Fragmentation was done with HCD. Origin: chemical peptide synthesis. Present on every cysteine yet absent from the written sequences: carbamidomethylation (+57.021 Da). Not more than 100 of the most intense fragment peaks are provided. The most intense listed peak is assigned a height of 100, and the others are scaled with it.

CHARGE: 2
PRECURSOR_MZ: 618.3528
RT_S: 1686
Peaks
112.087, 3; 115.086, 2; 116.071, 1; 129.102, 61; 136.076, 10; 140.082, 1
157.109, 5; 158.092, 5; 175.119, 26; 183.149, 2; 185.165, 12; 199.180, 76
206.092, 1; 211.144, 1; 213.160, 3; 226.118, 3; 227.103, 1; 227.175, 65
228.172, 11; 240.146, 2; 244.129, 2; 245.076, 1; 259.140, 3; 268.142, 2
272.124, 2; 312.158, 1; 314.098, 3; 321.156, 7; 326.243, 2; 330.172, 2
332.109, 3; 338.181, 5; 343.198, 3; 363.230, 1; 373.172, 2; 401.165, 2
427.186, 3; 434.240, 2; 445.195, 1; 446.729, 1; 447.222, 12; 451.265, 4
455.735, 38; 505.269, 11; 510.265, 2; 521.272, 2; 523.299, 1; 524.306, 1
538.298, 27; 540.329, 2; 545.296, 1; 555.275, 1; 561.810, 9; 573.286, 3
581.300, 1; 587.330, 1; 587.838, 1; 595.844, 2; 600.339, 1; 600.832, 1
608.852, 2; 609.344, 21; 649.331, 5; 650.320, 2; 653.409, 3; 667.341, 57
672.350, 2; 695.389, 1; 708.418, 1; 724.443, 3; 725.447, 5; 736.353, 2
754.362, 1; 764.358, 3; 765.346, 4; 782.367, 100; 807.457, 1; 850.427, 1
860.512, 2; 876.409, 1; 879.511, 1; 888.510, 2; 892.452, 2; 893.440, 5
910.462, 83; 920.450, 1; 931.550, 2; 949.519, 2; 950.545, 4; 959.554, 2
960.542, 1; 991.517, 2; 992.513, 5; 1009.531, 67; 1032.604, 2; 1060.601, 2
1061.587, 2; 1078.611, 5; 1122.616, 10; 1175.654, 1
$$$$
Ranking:
#1 ILVKDESLYR (99%)
Modifications: none | Precursor error: -0.9 ppm | Backbone bonds with an ion: 9 of 9 | Order not fixed by the main ion series: none
What each peak is: 175.12 -> y1 | 338.18 -> y2 | 451.27 -> y3 | 538.30 -> y4 | 667.34 -> y5 | 782.37 -> y6 | 910.46 -> y7 | 455.74 -> y7 2+ | 1009.53 -> y8 | 505.27 -> y8 2+ | 1122.62 -> y9 | 561.81 -> y9 2+ | 227.18 -> b2 | 326.24 -> b3 | 1061.59 -> b9 | 157.11 -> y1-H2O | 158.09 -> y1-NH3 | 321.16 -> y2-NH3 | 434.24 -> y3-NH3 | 521.27 -> y4-NH3 | 649.33 -> y5-H2O | 650.32 -> y5-NH3 | 764.36 -> y6-H2O | 765.35 -> y6-NH3 | 892.45 -> y7-H2O | 893.44 -> y7-NH3 | 446.73 -> y7-H2O 2+ | 447.22 -> y7-NH3 2+ | 991.52 -> y8-H2O | 992.51 -> y8-NH3 | 199.18 -> a2 | 609.34 -> p-H2O 2+ | 185.17 -> LV-CO internal | 213.16 -> LV internal | 228.17 -> VK internal | 244.13 -> KD internal | 245.08 -> DE internal | 314.10 -> DES-H2O internal | 332.11 -> DES internal | 343.20 -> VKD internal | 373.17 -> KDE internal | 445.20 -> DESL internal | 112.09 -> imm R-NH3 | 136.08 -> imm Y
Probably mixed in: RQAALIAYATR (2+, m/z 617.36): 510.27 -> y4 | 540.33 -> b5 | 581.30 -> y5 | 653.41 -> b6 | 724.44 -> b7